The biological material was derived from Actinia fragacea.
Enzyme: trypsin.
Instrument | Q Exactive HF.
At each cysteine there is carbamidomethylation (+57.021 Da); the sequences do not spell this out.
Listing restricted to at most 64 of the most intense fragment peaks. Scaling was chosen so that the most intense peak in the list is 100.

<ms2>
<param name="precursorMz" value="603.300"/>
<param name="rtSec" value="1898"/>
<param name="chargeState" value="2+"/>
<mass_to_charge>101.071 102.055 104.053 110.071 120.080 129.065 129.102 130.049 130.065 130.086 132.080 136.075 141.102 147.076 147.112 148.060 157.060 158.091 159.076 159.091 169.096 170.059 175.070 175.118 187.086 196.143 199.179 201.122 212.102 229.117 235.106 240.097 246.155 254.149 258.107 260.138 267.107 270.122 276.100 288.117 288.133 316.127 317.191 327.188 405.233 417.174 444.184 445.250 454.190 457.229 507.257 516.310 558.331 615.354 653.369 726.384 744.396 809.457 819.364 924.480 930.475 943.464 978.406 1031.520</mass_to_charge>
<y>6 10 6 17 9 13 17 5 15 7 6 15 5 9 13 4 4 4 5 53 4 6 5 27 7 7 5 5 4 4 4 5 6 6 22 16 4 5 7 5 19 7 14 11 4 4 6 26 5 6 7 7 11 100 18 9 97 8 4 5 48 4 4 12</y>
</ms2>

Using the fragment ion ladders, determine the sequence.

Precursor record: m/z 603.300 | charge 2+ | neutral mass 1204.585 Da.

y series (read from the C-terminus; start 19.018, water plus a proton):
y1 175.118: +156.100 = R
y2 246.155: +71.037 = A
y3 317.191: +71.036 = A
y4 445.250: +128.059 = Q
y5 558.331: +113.081 = L/I
y6 615.354: +57.023 = G
y7 744.396: +129.042 = E
y8 930.475: +186.079 = W
y9 1031.520: +101.045 = T
The whole peptide (MH+) lies 174.07 above the last y ion, matching a mass that would fit S + S

These singly charged ions give only part of the sequence: [174.07]TWEGLQAAR. Each L may be isoleucine.

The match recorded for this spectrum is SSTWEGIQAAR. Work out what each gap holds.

SS weighs 174.064, for the gap of 174.07.
Whole peptide: calculated 1204.584 Da, measured 1204.585.

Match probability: 99%
Marked peaks: 615.35 [y6] | 744.40 [y7] | 159.09 [immonium W] | 930.48 [y8] | 175.12 [y1] | 445.25 [y4] | 258.11 [b3-H2O] | 288.13 [TW internal] | 260.14 [TW-CO internal] | 317.19 [y3] | 1031.52 [y9] | 558.33 [y5] | 102.06 [immonium E] | 726.38 [y7-H2O] | 147.08 [a2] | 507.26 [y9-H2O^2] | 316.13 [WE internal] | 444.18 [b4-H2O] | 246.16 [y2] | 457.23 [y8-NH3^2] | 101.07 [immonium Q] | 270.12 [TW-H2O internal] | 175.07 [b2] | 158.09 [y1-NH3] | 417.17 [TWE internal] | 157.06 [b2-H2O]